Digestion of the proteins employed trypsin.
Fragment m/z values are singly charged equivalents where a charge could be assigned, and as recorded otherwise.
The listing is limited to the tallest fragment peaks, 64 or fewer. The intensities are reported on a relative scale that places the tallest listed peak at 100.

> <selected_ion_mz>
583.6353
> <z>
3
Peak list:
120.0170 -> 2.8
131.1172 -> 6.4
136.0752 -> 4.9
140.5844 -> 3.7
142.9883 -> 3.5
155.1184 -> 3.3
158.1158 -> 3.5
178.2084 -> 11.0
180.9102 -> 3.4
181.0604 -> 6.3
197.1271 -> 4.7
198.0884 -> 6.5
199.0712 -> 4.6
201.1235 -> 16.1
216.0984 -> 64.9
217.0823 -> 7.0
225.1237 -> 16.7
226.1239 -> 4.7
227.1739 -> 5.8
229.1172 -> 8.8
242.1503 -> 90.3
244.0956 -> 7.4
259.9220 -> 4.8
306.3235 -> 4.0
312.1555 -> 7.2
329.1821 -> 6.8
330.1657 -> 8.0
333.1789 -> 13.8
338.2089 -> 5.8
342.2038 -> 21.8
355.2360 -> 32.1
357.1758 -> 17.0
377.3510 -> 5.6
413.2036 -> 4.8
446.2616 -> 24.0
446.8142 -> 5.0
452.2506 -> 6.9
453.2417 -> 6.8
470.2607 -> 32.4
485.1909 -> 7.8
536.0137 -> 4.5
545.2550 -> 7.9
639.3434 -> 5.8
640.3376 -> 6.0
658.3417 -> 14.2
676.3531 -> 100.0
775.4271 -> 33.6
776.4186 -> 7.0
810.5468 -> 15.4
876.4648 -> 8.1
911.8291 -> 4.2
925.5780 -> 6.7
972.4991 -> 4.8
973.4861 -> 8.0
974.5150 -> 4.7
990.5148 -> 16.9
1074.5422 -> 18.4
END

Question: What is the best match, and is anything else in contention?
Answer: SQLSELTNTVTELGEK, 0.99

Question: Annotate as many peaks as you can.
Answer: 333.1789 -> y3 +GEK; 446.2616 -> y4 +L; 676.3531 -> y6 +TE; 775.4271 -> y7 +V; 876.4648 -> y8 +T; 990.5148 -> y9 +N; 216.0984 -> b2 +SQ; 329.1821 -> b3 +L; 545.2550 -> b5 +SE; 658.3417 -> b6 +L; 330.1657 -> y6-17^2; 972.4991 -> y9-18; 973.4861 -> y9-17; 1074.5422 -> y10-17; 198.0884 -> b2-18; 199.0712 -> b2-17; 312.1555 -> b3-17; 640.3376 -> b6-18; 201.1235 -> int. LS; 217.0823 -> int. SE; 242.1503 -> int. QL